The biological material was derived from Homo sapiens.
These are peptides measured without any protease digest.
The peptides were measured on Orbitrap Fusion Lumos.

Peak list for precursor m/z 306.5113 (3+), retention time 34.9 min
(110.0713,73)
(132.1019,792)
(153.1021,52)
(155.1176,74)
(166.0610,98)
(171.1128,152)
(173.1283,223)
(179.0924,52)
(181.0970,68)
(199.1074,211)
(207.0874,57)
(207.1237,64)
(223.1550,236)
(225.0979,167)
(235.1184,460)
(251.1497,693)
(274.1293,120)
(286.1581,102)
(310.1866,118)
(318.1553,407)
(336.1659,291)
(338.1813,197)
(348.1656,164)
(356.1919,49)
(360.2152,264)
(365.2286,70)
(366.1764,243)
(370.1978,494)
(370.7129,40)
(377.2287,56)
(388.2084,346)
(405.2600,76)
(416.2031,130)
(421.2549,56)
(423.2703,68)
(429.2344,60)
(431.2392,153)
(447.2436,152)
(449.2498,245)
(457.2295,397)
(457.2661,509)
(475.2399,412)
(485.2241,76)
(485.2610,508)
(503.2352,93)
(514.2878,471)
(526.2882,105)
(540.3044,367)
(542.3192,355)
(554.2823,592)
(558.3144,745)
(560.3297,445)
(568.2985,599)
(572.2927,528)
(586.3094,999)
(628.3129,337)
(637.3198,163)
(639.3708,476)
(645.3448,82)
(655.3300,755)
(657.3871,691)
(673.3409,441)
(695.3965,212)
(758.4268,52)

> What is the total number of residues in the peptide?
Its length is 8 residues.

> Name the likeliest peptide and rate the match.
TPHLHSIL (0.99)

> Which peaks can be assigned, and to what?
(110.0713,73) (Imm-H)
(132.1019,792) (y1)
(153.1021,52) (unassigned)
(155.1176,74) (unassigned)
(166.0610,98) (unassigned)
(171.1128,152) (a2)
(173.1283,223) (unassigned)
(179.0924,52) (unassigned)
(181.0970,68) (b2-H2O)
(199.1074,211) (b2)
(207.0874,57) (unassigned)
(207.1237,64) (unassigned)
(223.1550,236) (unassigned)
(225.0979,167) (unassigned)
(235.1184,460) (unassigned)
(251.1497,693) (unassigned)
(274.1293,120) (unassigned)
(286.1581,102) (unassigned)
(310.1866,118) (unassigned)
(318.1553,407) (b3-H2O)
(336.1659,291) (b3)
(338.1813,197) (internal-LHS)
(348.1656,164) (unassigned)
(356.1919,49) (unassigned)
(360.2152,264) (y6²⁺)
(365.2286,70) (unassigned)
(366.1764,243) (unassigned)
(370.1978,494) (unassigned)
(370.7129,40) (unassigned)
(377.2287,56) (unassigned)
(388.2084,346) (internal-HLH)
(405.2600,76) (unassigned)
(416.2031,130) (unassigned)
(421.2549,56) (a4)
(423.2703,68) (unassigned)
(429.2344,60) (unassigned)
(431.2392,153) (b4-H2O)
(447.2436,152) (unassigned)
(449.2498,245) (b4)
(457.2295,397) (unassigned)
(457.2661,509) (unassigned)
(475.2399,412) (internal-HLHS)
(485.2241,76) (unassigned)
(485.2610,508) (internal-PHLH)
(503.2352,93) (unassigned)
(514.2878,471) (unassigned)
(526.2882,105) (unassigned)
(540.3044,367) (unassigned)
(542.3192,355) (unassigned)
(554.2823,592) (unassigned)
(558.3144,745) (a5)
(560.3297,445) (unassigned)
(568.2985,599) (b5-H2O)
(572.2927,528) (internal-PHLHS)
(586.3094,999) (b5)
(628.3129,337) (unassigned)
(637.3198,163) (unassigned)
(639.3708,476) (unassigned)
(645.3448,82) (a6)
(655.3300,755) (b6-H2O)
(657.3871,691) (unassigned)
(673.3409,441) (b6)
(695.3965,212) (unassigned)
(758.4268,52) (unassigned)